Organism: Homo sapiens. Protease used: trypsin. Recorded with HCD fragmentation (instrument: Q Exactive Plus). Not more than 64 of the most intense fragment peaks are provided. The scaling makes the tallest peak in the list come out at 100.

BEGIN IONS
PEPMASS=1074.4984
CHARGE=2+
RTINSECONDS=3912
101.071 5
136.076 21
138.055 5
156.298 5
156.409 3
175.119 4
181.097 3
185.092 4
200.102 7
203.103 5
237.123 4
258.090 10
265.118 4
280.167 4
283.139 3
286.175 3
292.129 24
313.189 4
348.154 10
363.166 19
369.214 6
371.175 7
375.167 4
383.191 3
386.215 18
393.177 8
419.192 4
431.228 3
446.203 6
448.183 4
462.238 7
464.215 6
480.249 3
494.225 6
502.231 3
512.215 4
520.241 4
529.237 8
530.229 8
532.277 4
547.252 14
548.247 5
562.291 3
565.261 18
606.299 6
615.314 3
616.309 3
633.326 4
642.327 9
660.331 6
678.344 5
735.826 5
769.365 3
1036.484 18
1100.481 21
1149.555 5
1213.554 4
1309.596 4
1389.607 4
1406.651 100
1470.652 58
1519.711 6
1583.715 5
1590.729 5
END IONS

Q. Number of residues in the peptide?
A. Residues: 18.

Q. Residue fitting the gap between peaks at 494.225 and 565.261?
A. The difference is 71.036, which corresponds to alanine (A), residue mass 71.037.

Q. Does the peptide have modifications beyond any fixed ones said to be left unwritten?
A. Yes. On the peptide: carbamidomethylation on C8 and oxidation on M12.

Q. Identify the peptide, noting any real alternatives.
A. TTYQALPC(cam)LPSM(ox)YGYPNR, 0.99

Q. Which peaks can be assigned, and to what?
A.
| m/z | ion |
|---|---|
| 101.071 | Q immonium |
| 136.076 | Y immonium |
| 175.119 | y1 |
| 185.092 | b2-H2O |
| 203.103 | b2 |
| 313.189 | int. QAL |
| 348.154 | b3-H2O |
| 363.166 | int. YQA |
| 371.175 | int. LPC(cam) |
| 375.167 | int. YPN |
| 386.215 | y3 |
| 393.177 | int. TYQ |
| 464.215 | int. TYQA |
| 494.225 | b4 |
| 547.252 | b5-H2O |
| 565.261 | b5 |
| 606.299 | y5 |
| 660.331 | b6-H2O |
| 678.344 | b6 |
| 735.826 | y12^2 |
| 769.365 | y6 |
| 1036.484 | y9-CH4SO |
| 1100.481 | y9 |
| 1213.554 | y10 |
| 1309.596 | y11-CH4SO |
| 1406.651 | y12-CH4SO |
| 1470.652 | y12 |

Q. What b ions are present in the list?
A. b2, b4, b5 and b6.

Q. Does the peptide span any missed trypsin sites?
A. Zero.

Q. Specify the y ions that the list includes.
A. y1, y3, y5, y6, y9, y10 and y12.